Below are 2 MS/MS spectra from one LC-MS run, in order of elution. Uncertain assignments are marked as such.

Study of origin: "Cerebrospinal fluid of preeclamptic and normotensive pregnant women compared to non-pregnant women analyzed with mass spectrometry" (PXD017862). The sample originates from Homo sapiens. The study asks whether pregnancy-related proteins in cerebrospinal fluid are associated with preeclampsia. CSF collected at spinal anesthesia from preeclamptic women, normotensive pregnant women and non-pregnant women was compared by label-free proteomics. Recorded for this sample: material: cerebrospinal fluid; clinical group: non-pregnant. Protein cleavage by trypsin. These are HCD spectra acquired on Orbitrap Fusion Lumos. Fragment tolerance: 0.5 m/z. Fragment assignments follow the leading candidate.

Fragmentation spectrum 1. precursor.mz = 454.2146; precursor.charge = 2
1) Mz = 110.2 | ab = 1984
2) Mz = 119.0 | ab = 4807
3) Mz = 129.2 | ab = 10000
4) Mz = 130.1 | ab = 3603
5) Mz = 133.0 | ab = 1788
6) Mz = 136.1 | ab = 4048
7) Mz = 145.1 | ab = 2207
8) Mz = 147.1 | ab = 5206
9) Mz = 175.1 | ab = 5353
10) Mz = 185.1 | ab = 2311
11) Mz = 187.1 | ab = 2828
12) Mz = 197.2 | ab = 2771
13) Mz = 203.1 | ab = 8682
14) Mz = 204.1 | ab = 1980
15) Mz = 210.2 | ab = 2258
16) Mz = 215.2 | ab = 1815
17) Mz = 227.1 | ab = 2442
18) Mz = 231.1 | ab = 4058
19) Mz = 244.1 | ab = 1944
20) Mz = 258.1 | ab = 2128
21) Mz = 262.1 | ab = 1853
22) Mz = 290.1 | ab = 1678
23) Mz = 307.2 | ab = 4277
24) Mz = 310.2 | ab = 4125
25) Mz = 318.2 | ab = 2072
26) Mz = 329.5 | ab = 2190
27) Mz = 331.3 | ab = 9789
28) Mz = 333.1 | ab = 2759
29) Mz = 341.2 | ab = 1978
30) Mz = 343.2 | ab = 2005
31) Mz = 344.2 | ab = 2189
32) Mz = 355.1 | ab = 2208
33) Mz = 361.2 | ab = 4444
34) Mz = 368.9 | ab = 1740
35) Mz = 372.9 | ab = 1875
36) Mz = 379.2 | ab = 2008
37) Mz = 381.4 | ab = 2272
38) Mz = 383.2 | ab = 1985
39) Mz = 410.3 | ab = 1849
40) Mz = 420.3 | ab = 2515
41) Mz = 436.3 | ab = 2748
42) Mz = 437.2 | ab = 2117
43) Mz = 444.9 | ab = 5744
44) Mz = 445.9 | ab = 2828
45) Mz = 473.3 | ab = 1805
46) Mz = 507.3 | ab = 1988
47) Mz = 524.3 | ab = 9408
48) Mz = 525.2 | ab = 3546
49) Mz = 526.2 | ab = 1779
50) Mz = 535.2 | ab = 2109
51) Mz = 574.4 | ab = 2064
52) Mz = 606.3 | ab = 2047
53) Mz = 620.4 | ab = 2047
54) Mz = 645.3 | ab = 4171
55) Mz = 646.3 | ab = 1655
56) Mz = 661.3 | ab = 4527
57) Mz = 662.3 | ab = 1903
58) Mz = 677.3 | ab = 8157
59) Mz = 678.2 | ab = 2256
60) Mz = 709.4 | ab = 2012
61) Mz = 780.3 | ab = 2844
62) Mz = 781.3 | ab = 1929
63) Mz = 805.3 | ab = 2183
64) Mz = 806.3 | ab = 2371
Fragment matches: 129.2 -> y1-H2O, 147.1 -> y1, 203.1 -> a2, 231.1 -> b2, 290.1 -> y2-NH3, 307.2 -> y2, 355.1 -> b4-H2O, 420.3 -> y3, 444.9 -> precursor-H2O++, 535.2 -> y4, 606.3 -> y5, 677.3 -> y6, 678.2 -> y6 13C, 806.3 -> y7
Rank 1: TEAADLC[Carbamidomethyl]K (firm, 98%)

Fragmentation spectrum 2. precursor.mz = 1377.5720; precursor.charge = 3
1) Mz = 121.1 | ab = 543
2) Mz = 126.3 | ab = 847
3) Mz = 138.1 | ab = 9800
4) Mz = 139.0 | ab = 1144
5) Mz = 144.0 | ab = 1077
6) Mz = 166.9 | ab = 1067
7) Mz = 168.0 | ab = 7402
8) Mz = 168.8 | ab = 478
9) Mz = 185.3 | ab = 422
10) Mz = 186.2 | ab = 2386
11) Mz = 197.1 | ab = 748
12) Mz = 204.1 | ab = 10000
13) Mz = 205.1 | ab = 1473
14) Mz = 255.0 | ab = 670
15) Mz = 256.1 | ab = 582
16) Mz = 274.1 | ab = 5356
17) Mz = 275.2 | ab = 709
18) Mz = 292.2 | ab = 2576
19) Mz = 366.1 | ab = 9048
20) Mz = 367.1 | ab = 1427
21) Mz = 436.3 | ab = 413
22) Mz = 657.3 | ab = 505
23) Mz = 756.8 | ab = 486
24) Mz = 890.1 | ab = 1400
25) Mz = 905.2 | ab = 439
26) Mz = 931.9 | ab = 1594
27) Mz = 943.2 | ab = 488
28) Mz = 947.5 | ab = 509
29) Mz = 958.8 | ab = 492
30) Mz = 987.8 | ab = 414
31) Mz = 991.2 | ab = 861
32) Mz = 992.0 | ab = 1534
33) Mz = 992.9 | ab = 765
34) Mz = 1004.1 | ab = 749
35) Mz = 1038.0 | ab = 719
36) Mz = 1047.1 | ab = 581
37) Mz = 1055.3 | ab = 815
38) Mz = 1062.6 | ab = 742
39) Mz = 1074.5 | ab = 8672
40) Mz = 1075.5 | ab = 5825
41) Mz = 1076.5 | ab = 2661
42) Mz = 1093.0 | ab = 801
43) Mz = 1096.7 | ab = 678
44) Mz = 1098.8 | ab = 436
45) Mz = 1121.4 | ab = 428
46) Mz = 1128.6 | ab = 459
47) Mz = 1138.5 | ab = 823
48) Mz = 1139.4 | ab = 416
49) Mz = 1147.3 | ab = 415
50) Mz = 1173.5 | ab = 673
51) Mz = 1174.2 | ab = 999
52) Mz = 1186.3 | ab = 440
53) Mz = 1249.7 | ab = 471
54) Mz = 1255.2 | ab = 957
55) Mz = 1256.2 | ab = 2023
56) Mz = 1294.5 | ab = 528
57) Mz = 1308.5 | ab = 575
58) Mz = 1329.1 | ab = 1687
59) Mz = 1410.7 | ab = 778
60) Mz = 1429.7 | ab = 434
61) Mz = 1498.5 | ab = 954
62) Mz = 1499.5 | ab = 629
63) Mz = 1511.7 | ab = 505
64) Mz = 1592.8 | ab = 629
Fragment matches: no ion series assigned
Rank 1: none found